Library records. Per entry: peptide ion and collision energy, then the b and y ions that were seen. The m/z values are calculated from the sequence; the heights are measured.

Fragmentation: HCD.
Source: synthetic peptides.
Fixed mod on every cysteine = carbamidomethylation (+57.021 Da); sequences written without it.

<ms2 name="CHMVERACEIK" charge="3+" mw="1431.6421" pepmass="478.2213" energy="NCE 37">
<masses>147.113 260.197 298.097 407.178 429.137 442.697 453.229 502.763 522.712 528.206 549.270 568.284 587.234 620.307 636.813 657.248 776.408 884.387 905.451 1004.519 1135.560 1173.460</masses>
<heights>83 32 100 5 29 18 3 12 19 6 3 24 15 7 6 3 4 5 4 9 6 8</heights>
<ann>"y1" "y2" "b2" "b6^2" "b3" "b7^2" "y7^2" "y8^2" "b8^2" "b4" "y4" "y9^2" "b9^2" "y5" "y10^2" "b5" "y6" "b7" "y7" "y8" "y9" "b9"</ann>
</ms2>

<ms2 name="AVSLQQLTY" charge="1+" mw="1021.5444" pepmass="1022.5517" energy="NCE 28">
<masses>171.113 182.081 258.145 283.129 371.229 396.213 499.287 524.271 627.346 652.330 740.430 765.414 841.478 852.446</masses>
<heights>15 3 45 25 36 6 73 28 100 18 96 4 36 3</heights>
<ann>"b2" "y1" "b3" "y2" "b4" "y3" "b5" "y4" "b6" "y5" "b7" "y6" "b8" "y7"</ann>
</ms2>

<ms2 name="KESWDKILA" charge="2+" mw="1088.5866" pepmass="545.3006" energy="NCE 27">
<masses>203.139 258.145 316.223 345.177 444.235 444.318 531.256 559.345 646.283 745.424 774.378 832.456 887.462 961.499</masses>
<heights>100 28 10 13 52 20 16 23 46 13 69 79 77 64</heights>
<ann>"y2" "b2" "y3" "b3" "b7^2" "y4" "b4" "y5" "b5" "y6" "b6" "y7" "b7" "y8"</ann>
</ms2>

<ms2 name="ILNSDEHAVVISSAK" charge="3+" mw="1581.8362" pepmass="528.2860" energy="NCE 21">
<masses>227.175 341.218 520.790 578.304 604.366 621.820 678.841 703.435 735.383</masses>
<heights>16 2 3 1 2 8 100 1 29</heights>
<ann>"b2" "b3" "y10^2" "y11^2" "y6" "y12^2" "y13^2" "y7" "y14^2"</ann>
</ms2>

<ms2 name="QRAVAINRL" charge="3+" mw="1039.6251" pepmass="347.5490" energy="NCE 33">
<masses>132.102 143.087 178.606 228.140 285.167 288.203 356.204 402.246 455.272 515.330 526.310 586.367 639.394 756.473</masses>
<heights>48 3 6 3 25 6 36 100 40 46 36 33 3 3</heights>
<ann>"y1" "b2^2" "b3^2" "b4^2" "b2" "y2" "b3" "y3" "b4" "y4" "b5" "y5" "b6" "y7"</ann>
</ms2>

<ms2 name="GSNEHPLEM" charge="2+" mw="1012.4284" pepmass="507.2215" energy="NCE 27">
<masses>145.061 150.058 259.104 279.101 368.175 388.146 392.185 432.696 435.195 478.711 489.238 525.205 622.258 626.297 735.342 755.339 864.385 869.382</masses>
<heights>19 100 1 10 1 2 3 10 3 2 19 35 6 7 40 6 91 26</heights>
<ann>"b2" "y1" "b3" "y2" "b7^2" "b4" "y3" "b8^2" "y7^2" "y8^2" "y4" "b5" "b6" "y5" "b7" "y6" "b8" "y7"</ann>
</ms2>

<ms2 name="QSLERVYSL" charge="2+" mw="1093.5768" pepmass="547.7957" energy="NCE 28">
<masses>132.102 216.098 219.134 329.182 382.197 438.732 482.248 637.367 713.394 766.409 876.457 879.493 963.489 966.525</masses>
<heights>49 19 100 5 9 7 33 19 14 49 35 63 14 37</heights>
<ann>"y1" "b2" "y2" "b3" "y3" "b7^2" "b8^2" "y5" "b6" "y6" "b7" "y7" "b8" "y8"</ann>
</ms2>

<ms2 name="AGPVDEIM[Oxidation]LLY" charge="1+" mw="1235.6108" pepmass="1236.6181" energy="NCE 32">
<masses>226.119 295.165 325.187 440.214 555.285 569.257 682.341 829.376 942.460 1055.544</masses>
<heights>9 13 27 56 14 93 89 100 100 22</heights>
<ann>"b3" "y2" "b4" "b5" "y4" "b6" "b7" "b8" "b9" "b10"</ann>
</ms2>

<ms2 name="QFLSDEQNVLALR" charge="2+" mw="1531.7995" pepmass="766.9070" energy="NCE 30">
<masses>175.119 276.134 288.203 359.240 389.218 472.324 476.250 571.393 685.436 813.494 942.537 1057.564 1144.596 1257.680 1404.748</masses>
<heights>21 33 14 29 24 33 1 13 25 32 45 43 100 70 5</heights>
<ann>"y1" "b2" "y2" "y3" "b3" "y4" "b4" "y5" "y6" "y7" "y8" "y9" "y10" "y11" "y12"</ann>
</ms2>

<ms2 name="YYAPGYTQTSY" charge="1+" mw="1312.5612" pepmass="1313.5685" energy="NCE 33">
<masses>182.081 269.113 327.134 370.161 398.171 495.224 498.219 552.245 599.267 715.309 816.356 819.352 916.405 944.415 987.442 1045.463</masses>
<heights>3 5 13 7 5 2 6 6 6 5 3 1 100 3 17 2</heights>
<ann>"y1" "y2" "b2" "y3" "b3" "b4" "y4" "b5" "y5" "b6" "b7" "y7" "y8" "b8" "y9" "b9"</ann>
</ms2>